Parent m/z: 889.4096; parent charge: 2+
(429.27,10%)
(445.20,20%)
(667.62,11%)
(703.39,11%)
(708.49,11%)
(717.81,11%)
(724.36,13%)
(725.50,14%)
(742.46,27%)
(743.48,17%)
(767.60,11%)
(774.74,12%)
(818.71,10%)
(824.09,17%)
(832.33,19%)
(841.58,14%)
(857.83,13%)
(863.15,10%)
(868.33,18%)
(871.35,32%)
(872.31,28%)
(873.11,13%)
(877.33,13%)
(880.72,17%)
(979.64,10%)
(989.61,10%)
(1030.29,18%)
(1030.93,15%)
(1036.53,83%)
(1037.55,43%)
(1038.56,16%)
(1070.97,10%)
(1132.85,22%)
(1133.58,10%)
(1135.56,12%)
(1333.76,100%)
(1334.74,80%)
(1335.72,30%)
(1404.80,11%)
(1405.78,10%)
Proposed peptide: MNQAPTVGFEEDVGQR
Estimated confidence: 0.99
Modified residues: none | Formula: C74H116N22O27S | Monoisotopic mass: 1776.8101 Da | Precursor mass error: -3.1 ppm | Matched intensity: 60% | Protein match: ST6 N-acetylgalactosaminide alpha-2,6-sialyltransferase 4 (St6galnac4, A0A8J8XJY2) | Location: 271-286 | Residues the ladder does not order: N2-Q3, P5-T6, E11-R16
Peak labels:
* 1333.76 = y12
* 1036.53 = y9
* 1334.74 = y12+i
* 1037.55 = y9+i
* 742.46 = b7
* 445.20 = b4
* 832.33 = y7
* 824.09 = y15^2
* 880.72 = parent-18^2
* 743.48 = b7+i
* 725.50 = b7-17
* 724.36 = b7-18
* 1135.56 = y10
* 667.62 = y12^2
* 1404.80 = y13
* 703.39 = y6
* 979.64 = y8
* 1405.78 = y13+i

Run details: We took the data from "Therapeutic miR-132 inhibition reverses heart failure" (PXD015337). Sample species: Rattus norvegicus. Membrane protein extraction (Mem-PER kit), urea/thiourea denaturation, DTT/iodoacetamide, acetone precipitation, trypsin digestion, C18 cleanup; nanoLC 2 h gradient, Orbitrap Fusion Lumos, CID MS2 in ion trap; each sample injected twice. Experimental condition: material: neonatal rat cardiomyocytes, membrane protein fraction. The proteins underwent trypsin digestion. Which instrument? Orbitrap Fusion Lumos. Expect fragment mass errors of up to 0.5 m/z.